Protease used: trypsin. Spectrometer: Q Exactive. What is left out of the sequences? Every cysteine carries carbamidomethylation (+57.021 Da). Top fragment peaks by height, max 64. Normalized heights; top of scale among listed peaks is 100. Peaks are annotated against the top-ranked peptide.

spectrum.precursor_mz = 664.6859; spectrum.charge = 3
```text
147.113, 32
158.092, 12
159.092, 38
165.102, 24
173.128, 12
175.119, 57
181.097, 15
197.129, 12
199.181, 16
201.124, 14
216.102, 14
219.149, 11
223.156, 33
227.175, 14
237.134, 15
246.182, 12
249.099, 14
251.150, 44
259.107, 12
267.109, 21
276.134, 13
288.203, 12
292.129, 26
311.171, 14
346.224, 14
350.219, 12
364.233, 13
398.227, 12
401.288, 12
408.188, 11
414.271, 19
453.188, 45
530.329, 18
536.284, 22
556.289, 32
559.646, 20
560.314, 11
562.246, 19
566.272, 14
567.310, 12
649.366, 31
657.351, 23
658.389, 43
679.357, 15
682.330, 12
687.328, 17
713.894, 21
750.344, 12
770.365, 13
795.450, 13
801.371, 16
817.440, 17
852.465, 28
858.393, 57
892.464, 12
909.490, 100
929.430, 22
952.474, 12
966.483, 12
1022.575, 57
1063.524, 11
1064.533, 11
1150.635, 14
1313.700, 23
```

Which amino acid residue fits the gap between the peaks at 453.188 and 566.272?
That is a gap of 113.084, so it matches leucine or isoleucine (L/I) (residue mass 113.084).

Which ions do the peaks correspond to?
m/z 158.092: y1-NH3
m/z 159.092: imm(W)
m/z 175.119: y1
m/z 199.181: internal-LI-CO
m/z 223.156: internal-HL-CO
m/z 227.175: internal-LI
m/z 249.099: internal-EH-H2O
m/z 251.150: internal-HL
m/z 267.109: internal-EH
m/z 288.203: y2
m/z 292.129: internal-YQ
m/z 364.233: internal-HLI
m/z 398.227: y6++
m/z 401.288: y3
m/z 453.188: b3
m/z 530.329: y4
m/z 559.646: y14+++
m/z 566.272: b4
m/z 567.310: y10-NH3++
m/z 657.351: y11++
m/z 658.389: y5
m/z 679.357: b5
m/z 713.894: y12++
m/z 795.450: y6
m/z 852.465: y7
m/z 892.464: y8-NH3
m/z 909.490: y8
m/z 952.474: b7-H2O
m/z 1022.575: y9
m/z 1150.635: y10
m/z 1313.700: y11

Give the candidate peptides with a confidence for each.
WEHLIYQLGGHQELIR
Estimated probability: 99%
Close rivals: none
Probably mixed in: VHLDAITSDNAGNMYAFR (3+, m/z 665.65): b2 237.134, b3 350.219, b5 536.284, y4 556.289, b6 649.366, y5 687.328, y6 801.371, y7 858.393, y8 929.430